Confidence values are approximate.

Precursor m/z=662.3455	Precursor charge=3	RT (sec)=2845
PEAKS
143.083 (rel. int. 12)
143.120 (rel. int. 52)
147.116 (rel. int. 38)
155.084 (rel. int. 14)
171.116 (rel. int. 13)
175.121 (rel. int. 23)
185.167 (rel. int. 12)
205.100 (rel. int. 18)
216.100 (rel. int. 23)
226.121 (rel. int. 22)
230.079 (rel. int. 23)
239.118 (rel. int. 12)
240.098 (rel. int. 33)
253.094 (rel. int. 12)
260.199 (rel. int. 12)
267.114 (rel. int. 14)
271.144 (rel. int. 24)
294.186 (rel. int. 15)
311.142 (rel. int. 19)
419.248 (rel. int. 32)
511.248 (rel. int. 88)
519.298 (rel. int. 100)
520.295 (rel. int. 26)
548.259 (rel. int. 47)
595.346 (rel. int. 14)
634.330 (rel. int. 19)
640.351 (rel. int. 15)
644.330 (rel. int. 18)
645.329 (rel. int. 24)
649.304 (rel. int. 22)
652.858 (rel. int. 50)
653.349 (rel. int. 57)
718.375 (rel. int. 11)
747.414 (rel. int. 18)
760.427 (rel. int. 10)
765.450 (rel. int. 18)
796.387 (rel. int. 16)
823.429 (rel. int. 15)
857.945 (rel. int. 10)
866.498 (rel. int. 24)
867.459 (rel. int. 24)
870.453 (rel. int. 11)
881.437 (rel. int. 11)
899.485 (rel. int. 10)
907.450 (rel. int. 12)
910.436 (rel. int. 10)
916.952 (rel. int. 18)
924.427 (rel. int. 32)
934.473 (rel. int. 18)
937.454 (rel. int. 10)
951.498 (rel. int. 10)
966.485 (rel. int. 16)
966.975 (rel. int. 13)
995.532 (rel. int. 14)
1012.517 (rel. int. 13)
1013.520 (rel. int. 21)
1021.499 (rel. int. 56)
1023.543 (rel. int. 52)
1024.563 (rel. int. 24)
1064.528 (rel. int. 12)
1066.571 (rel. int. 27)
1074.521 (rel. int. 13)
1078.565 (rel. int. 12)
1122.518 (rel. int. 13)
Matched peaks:
  143.083 b2
  147.116 y1
  271.144 b3
  294.186 y2
  519.298 y5
  634.330 y6
  747.414 y7
  857.945 y17^2+
  907.450 y8
  1078.565 b12
Best match: AAQIGAHTLSGAC[+57.0215]LDPGAFK
Probability: 0.90
Mods: carbamidomethylation on C13; Chemical formula: C86H137N25O27S; Precursor error: +15.6 ppm; Intensity explained: 18%; Protein match: Electron transfer flavoprotein-ubiquinone oxidoreductase, mitochondrial (ETFDH, Q16134); Order not fixed by the main ion series: I4-A12, P16-A18

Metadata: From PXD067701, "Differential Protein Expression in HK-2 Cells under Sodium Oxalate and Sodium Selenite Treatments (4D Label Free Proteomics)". The sample is from Homo sapiens. The sample: strain: HK-2; material: cells. Proteins were subjected to digestion with trypsin. The measurements used Q Exactive as the mass spectrometer and HCD for fragmentation.